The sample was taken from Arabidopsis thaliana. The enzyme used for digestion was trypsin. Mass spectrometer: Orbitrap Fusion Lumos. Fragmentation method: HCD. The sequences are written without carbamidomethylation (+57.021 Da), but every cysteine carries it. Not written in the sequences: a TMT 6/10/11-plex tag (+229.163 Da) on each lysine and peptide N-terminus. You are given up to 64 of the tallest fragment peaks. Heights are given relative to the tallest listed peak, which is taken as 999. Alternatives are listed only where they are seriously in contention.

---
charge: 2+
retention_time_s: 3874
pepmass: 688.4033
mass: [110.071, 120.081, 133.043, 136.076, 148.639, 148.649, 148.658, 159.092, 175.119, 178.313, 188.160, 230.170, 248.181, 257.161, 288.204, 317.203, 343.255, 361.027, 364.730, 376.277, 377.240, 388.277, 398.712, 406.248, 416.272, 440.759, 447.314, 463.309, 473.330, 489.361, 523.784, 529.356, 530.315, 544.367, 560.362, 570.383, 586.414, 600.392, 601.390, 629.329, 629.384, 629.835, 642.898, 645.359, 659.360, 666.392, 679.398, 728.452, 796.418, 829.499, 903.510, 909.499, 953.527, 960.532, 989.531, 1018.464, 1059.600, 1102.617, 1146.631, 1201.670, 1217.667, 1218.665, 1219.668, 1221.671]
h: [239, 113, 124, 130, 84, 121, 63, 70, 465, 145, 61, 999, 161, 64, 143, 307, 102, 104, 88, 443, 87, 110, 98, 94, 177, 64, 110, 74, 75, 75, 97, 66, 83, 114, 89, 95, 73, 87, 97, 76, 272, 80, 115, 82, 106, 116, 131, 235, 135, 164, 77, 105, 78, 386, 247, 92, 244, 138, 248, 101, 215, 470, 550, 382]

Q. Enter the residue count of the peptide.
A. It contains 11 residues.

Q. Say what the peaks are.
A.
175.119: y1 +R
903.510: y8
960.532: y9 +G
1059.600: y10 +V
317.203: b1 +S
416.272: b2 +V
530.315: b4 +GG
629.384: b5 +V
728.452: b6 +V
829.499: b7 +T
989.531: b8 +C
1102.617: b9 +I
257.161: y2-NH3
388.277: a2
601.390: a5
679.398: prec-H2O²⁺
133.043: C(cam) immonium
230.170: whole tag

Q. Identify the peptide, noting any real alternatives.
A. SVGGVVTCIVR, 99%

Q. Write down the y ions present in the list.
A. y1, y8, y9 and y10.

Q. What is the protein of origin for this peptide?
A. Chorismate synthase, chloroplastic (EMB1144, P57720), residues 258 to 268; number of other genes with the same peptide: 1.

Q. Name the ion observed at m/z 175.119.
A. Ion: y1. m/z: 175.119. Corresponds to the last residue (R), charge 1+.